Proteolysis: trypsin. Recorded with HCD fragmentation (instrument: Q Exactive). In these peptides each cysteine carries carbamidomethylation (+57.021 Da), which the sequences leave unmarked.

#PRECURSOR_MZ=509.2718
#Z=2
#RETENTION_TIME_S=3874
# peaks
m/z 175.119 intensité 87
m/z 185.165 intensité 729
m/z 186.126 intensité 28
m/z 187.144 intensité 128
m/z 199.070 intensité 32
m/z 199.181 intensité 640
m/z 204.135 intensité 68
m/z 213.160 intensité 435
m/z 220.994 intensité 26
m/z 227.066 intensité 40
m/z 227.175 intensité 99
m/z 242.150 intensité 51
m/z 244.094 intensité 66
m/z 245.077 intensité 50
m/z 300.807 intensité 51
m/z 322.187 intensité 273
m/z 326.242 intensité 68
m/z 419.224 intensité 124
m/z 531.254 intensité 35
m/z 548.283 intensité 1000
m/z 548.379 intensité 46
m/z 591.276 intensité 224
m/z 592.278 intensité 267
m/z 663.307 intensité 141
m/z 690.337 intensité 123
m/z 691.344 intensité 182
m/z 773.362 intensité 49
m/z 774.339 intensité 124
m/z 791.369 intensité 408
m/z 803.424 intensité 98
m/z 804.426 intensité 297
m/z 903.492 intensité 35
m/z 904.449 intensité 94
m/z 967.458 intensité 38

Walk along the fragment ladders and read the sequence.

A precursor at m/z 509.2718 with charge 2+ means a neutral mass of 1016.529 Da.

Reading from the C-terminal end, the y series starts at water plus a proton (19.018):
y1 175.119: +156.101 = R
y2 322.187: +147.068 = F
y4 548.283: +226.096 = possibly E + P (order not shown)
y5 663.307: +115.024 = D
y6 791.369: +128.062 = Q
y7 904.449: +113.080 = L/I
What remains between the final y ion and the whole peptide (MH+)? 113.09 = L/I

Reading, N- to C-terminus: LLQD{226.096}FR (unresolved stretches are given as masses). Read L as L or I.

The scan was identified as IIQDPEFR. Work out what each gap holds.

The gap of 226.096 is PE, calculated 226.095.
Total: 1016.529 Da calculated, 1016.529 Da from the precursor.

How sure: 0.99
Fragment assignments: 175.119: y1, 322.187: y2, 548.283: y4, 663.307: y5, 791.369: y6, 904.449: y7, 227.175: b2, 531.254: y4-NH3, 773.362: y6-H2O, 774.339: y6-NH3, 199.181: a2, 242.150: IQ internal, 244.094: QD internal